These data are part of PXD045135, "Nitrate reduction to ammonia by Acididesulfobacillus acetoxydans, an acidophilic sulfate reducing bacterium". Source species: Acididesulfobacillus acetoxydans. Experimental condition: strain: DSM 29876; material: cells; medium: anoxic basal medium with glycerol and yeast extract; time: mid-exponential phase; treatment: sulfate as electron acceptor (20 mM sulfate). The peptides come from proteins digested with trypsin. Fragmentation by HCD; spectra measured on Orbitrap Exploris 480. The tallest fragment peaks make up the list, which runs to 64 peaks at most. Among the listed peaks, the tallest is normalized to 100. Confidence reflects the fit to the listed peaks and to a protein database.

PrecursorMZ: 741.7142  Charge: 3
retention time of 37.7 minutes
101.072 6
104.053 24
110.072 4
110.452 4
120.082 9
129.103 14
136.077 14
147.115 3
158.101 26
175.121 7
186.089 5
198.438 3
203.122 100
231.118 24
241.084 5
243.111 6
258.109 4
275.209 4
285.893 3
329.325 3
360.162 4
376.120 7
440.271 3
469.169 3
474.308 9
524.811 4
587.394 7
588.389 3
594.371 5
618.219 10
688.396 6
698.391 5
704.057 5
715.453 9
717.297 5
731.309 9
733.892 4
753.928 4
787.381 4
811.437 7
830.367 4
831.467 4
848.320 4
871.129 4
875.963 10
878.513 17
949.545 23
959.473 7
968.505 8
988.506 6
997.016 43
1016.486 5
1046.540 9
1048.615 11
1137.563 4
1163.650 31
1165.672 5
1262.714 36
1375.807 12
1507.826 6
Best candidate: MVGGQEDMIVDVAYQLAQKK
ID confidence: firm
Modifications: none | Molecular formula: C96H159N25O31S2 | Theoretical neutral mass: 2222.1075 Da | Intensity explained: 75% | Bonds covered: 17 of 19 | Neutral mass: 2222.121 Da | Order taken from the database: G4-Q5, A17-Q18
Fragment matches: 101.072: Imm-Q | 104.053: Imm-M | 129.103: y1-H2O | 136.077: Imm-Y | 147.115: y1 | 186.089: GQ internal | 203.122: a2 | 231.118: b2 | 243.111: GGQ internal | 258.109: QE internal | 275.209: y2 | 360.162: DMI internal | 376.120: EDM internal | 474.308: y4 | 524.811: y9(2+) | 587.394: y5 | 688.396: y12(2+) | 715.453: y6 | 717.297: b7 | 753.928: y13(2+) | 811.437: y14(2+) | 848.320: b8 | 875.963: y15(2+) | 878.513: y7 | 949.545: y8 | 968.505: y17(2+) | 988.506: y18-NH3(2+) | 997.016: y18(2+) | 1046.540: y19(2+) | 1048.615: y9 | 1163.650: y10 | 1262.714: y11 | 1375.807: y12